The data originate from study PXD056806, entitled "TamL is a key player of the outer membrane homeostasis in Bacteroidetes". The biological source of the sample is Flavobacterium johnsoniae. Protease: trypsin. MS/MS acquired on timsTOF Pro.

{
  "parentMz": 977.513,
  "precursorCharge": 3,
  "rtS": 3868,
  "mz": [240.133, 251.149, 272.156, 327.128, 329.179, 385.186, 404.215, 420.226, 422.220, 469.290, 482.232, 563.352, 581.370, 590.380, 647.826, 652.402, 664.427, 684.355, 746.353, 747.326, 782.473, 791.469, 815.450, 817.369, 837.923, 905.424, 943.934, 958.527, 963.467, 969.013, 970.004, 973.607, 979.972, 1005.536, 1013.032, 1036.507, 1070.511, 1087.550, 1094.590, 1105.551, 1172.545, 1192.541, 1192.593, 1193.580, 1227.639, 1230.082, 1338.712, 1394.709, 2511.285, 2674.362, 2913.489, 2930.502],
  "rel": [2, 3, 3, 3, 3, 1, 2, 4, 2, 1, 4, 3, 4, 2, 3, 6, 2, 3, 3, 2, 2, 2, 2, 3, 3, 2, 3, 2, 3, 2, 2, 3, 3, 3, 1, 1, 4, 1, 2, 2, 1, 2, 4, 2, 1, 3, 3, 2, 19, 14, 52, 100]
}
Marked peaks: precursor 2930.502; y24 2511.285; y25 2674.362; internal PGTVII 581.370; b9-NH3 1070.511; b3 420.226; y8(2+) 482.232; y11 1192.593; y8 963.467; b12-H2O(2+) 647.826; b6 746.353; y10 1105.551; b2-NH3 240.133; b9 1087.550; b20(2+) 1013.032
Candidate: QKYPNDEVIAPGTVIISAAGNC[+57.0215]TDIRK - high
Modifications: carbamidomethylation on C22; Monoisotopic mass: 2929.4968 Da; Intensity explained: 55%; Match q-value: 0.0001; Taxon: Flavobacterium johnsoniae